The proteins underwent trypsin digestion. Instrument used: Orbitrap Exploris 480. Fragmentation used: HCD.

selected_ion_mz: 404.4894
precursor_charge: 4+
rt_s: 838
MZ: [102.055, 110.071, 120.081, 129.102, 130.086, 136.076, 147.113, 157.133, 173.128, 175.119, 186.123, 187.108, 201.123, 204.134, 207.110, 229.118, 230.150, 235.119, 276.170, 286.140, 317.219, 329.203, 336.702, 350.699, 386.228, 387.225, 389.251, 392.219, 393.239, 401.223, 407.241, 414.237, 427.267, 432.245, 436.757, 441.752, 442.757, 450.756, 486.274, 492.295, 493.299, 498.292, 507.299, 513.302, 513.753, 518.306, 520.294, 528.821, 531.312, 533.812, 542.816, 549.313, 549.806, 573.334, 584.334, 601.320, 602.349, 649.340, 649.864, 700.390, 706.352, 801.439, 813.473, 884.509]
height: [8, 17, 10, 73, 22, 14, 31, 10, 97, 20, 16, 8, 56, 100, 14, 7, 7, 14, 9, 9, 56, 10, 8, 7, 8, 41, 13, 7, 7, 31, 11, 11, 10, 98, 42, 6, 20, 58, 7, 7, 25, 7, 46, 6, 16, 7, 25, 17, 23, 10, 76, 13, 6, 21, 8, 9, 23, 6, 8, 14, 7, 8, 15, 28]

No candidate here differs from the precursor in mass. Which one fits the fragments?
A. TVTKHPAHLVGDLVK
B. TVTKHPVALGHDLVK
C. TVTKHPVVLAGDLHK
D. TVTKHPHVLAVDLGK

D, i.e. TVTKHPHVLAVDLGK. Matched b and y ions stand at 4 for A, 2 for B, 2 for C and 13 for D.

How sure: very high, 99%
Annotation: 204.134 y2, 432.245 y4, 173.128 a2, 542.816 b10++, 129.102 y1-H2O, 450.756 b8++, 317.219 y3, 201.123 b2, 507.299 b9++, 401.223 b7++, 147.113 y1, 602.349 y6, 531.312 y5, 130.086 y1-NH3, 110.071 imm(H), 186.123 y2-H2O, 235.119 HP internal, 549.313 b5-H2O, 414.237 y4-H2O, 533.812 b10-H2O++, 286.140 AVD internal, 801.439 b7, 649.864 b12++, 187.108 y2-NH3, 392.219 b7-H2O++, 229.118 DL internal, 230.150 TK internal, 498.292 b9-H2O++, 518.306 PHVLA internal, 441.752 b8-H2O++, 513.302 y5-H2O